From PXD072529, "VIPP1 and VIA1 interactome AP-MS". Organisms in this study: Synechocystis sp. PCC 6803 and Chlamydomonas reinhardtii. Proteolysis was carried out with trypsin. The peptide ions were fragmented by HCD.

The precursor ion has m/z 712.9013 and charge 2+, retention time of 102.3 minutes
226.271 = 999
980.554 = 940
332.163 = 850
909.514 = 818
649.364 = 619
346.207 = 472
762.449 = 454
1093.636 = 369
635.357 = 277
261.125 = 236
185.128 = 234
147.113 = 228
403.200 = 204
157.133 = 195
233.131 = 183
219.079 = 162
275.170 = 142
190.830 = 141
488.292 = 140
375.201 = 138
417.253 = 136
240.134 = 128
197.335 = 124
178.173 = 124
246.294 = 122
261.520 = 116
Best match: LAM(ox)LAFLGFVAQK [0.99]
Monoisotopic mass: 1423.7897 Da
Intensity explained: 73%
Bond coverage: 9 of 12
Protein match: Chlorophyll a-b binding protein, chloroplastic (LhcI-4, Q75VY7)
Protein's organism: Chlamydomonas reinhardtii
Measured neutral mass: 1423.788 Da
Marked peaks: 147.113 y1, 157.133 a2, 185.128 b2, 219.079 AM(ox) internal, 233.131 M(ox)L-CO internal, 261.125 M(ox)L internal, 275.170 y2, 332.163 b3, 346.207 y3, 375.201 GFVA internal, 403.200 AM(ox)LA internal, 649.364 y6, 762.449 y7, 909.514 y8, 980.554 y9, 1093.636 y10